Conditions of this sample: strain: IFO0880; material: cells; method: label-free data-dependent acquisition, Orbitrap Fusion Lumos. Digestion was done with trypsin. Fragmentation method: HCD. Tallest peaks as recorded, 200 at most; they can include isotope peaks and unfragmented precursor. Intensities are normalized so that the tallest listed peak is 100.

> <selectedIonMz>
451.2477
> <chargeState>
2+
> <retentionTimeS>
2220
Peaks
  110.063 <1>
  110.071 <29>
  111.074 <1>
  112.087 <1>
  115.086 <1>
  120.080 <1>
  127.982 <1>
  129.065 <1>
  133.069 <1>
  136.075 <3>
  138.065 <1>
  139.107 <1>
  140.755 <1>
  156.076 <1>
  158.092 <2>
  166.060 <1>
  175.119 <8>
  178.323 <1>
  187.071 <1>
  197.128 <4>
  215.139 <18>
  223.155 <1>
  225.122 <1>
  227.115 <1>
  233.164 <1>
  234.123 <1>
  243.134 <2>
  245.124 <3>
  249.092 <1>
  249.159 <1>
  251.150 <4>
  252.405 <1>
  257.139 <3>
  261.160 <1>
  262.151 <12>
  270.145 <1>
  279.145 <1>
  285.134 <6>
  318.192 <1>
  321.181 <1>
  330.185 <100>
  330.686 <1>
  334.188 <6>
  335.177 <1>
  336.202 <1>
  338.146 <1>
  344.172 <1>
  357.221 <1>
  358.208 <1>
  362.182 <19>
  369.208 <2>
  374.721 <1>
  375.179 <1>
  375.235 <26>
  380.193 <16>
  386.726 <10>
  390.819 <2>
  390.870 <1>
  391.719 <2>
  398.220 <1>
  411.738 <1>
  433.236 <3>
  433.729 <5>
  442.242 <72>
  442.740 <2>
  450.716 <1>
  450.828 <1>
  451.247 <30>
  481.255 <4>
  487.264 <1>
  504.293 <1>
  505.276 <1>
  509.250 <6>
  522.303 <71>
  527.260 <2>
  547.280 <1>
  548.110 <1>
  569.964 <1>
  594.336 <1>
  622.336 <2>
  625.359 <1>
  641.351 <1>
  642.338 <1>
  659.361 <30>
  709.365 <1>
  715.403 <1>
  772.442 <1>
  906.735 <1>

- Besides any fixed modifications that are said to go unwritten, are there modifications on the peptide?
  None.

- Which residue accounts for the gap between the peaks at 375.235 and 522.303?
  Delta = 147.068; match: phenylalanine (F) (residue mass 147.068).

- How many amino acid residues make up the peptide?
  Its length is 7 residues.

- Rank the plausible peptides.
  ELHFISR
Chance of being right: 0.99

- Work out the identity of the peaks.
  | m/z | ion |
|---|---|
| 110.071 | immonium H |
| 111.074 | immonium H isotope |
| 112.087 | immonium R-NH3 |
| 120.080 | immonium F |
| 158.092 | y1-NH3 |
| 175.119 | y1 |
| 215.139 | a2 |
| 223.155 | internal LH-CO |
| 225.122 | b2-H2O |
| 233.164 | internal FI-CO |
| 243.134 | b2 |
| 245.124 | y2-NH3 |
| 251.150 | internal LH |
| 257.139 | internal HF-CO |
| 261.160 | internal FI |
| 262.151 | y2 |
| 285.134 | internal HF |
| 321.181 | y5-H2O++ |
| 330.185 | y5++ |
| 330.686 | y5++ isotope |
| 357.221 | y3-H2O |
| 358.208 | y3-NH3 |
| 362.182 | b3-H2O |
| 375.235 | y3 |
| 380.193 | b3 |
| 386.726 | y6++ |
| 398.220 | internal LHF |
| 442.242 | prec-H2O++ |
| 442.740 | prec-H2O++ isotope |
| 451.247 | prec++ |
| 504.293 | y4-H2O |
| 505.276 | y4-NH3 |
| 509.250 | b4-H2O |
| 522.303 | y4 |
| 527.260 | b4 |
| 622.336 | b5-H2O |
| 641.351 | y5-H2O |
| 642.338 | y5-NH3 |
| 659.361 | y5 |
| 709.365 | b6-H2O |
| 772.442 | y6 |